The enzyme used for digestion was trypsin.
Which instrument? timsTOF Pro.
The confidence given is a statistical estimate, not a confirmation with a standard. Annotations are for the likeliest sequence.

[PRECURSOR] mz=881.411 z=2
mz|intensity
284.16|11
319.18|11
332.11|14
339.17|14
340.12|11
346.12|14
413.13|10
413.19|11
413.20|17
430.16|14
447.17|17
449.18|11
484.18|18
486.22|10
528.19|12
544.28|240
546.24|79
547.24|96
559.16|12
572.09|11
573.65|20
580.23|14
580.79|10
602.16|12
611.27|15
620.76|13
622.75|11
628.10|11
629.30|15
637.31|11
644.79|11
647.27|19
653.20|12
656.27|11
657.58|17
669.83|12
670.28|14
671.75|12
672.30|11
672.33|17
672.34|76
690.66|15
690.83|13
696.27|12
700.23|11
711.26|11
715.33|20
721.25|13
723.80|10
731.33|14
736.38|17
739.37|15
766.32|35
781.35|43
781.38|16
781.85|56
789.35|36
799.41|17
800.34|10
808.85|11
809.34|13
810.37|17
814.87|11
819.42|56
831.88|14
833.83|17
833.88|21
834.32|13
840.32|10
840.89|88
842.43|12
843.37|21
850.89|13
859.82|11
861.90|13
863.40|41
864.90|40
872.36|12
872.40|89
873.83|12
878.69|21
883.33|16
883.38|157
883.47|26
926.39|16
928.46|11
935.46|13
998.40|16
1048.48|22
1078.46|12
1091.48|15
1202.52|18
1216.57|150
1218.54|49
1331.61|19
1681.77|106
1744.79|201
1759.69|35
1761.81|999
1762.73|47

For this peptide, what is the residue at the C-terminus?
Arginine, R.

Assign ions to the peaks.
544.28 is y5, 672.34 is y6, 819.42 is y7, 1048.48 is y9, 1216.57 is y11, 1331.61 is y12, 781.35 is y14^2, 831.88 is y15^2, 546.24 is b5, 1218.54 is b11, 284.16 is b3-H2O, 413.20 is b4-H2O, 810.37 is b8-H2O, 926.39 is b9-NH3, 872.40 is precursor-H2O^2, 1761.81 is precursor, 346.12 is internal TED, 447.17 is internal TTED, 781.85 is y14^2+i

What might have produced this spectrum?
VTTEDPANDFQPNTGR
P(correct): 99%
Also possible: nothing close

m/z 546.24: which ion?
The ion b5 accounts for m/z 546.24: the first 5 residues (VTTED), charge 1+.